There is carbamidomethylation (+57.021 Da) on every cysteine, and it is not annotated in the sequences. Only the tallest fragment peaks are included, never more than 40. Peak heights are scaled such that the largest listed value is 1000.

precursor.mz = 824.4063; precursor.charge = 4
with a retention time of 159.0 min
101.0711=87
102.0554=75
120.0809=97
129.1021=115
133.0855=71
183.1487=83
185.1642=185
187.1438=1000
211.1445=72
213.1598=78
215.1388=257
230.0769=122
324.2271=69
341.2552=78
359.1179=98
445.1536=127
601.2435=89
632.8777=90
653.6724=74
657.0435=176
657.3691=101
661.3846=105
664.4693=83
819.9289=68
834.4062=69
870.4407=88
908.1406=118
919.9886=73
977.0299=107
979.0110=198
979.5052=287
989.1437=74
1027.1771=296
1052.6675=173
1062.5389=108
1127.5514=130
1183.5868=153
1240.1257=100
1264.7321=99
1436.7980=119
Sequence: TLN[Deamidated]DELEIIEGMKFDRGYISPYFINTSK
Match probability: 0.50
Also possible: TLNDELEIIEGMKFDRGYISPYFINTSK with an M+1 precursor [0.10]; none of these [0.40]
A deamidated peptide is hard to tell from a heavier isotope of the unmodified one.
Neutral mass: 3293.596 Da
Peak identities (best match):
102.0554	Imm-E
120.0809	Imm-F
129.1021	y1-H2O
187.1438	a2
215.1388	b2
989.1437	y25(3+)
1062.5389	y18(2+)
1183.5868	y20(2+)
1240.1257	y21(2+)

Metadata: The sample material stems from Homo sapiens. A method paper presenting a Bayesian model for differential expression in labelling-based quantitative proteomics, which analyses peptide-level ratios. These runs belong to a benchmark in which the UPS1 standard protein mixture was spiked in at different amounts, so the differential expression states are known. The sample: material: UPS1 protein standard spike-in; dose: 600 fmol UPS1; method: Q Exactive shotgun LC-MS/MS. Proteins were proteolysed with trypsin. Frag. method: HCD.